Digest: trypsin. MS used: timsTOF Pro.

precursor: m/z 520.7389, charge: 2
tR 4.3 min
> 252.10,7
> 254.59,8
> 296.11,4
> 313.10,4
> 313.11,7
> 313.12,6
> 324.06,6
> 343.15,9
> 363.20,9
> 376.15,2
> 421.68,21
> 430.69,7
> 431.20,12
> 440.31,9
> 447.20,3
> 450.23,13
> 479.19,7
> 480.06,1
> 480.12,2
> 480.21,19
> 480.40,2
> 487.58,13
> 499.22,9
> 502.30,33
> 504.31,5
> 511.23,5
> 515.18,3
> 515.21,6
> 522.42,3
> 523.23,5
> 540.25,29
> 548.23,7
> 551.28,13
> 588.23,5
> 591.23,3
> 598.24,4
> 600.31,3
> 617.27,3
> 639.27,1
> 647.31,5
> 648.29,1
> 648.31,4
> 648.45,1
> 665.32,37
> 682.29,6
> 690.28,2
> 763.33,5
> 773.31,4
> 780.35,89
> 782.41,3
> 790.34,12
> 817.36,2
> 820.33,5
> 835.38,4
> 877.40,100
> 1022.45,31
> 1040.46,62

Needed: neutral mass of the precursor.
A neutral mass of 1039.463 Da follows from (m/z − 1.00728) × 2.

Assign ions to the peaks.
m/z 363.20: y3
m/z 376.15: b3
m/z 430.69: y8-17^2
m/z 450.23: y4
m/z 515.21: internal PDNTS
m/z 551.28: y5
m/z 591.23: b5
m/z 647.31: y6-18
m/z 648.29: y6-17
m/z 665.32: y6
m/z 780.35: y7
m/z 877.40: y8
m/z 1040.46: p

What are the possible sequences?
* YPDNTSTSR, probability 99%

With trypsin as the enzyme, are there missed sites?
Count: 0.

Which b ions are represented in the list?
b3 and b5.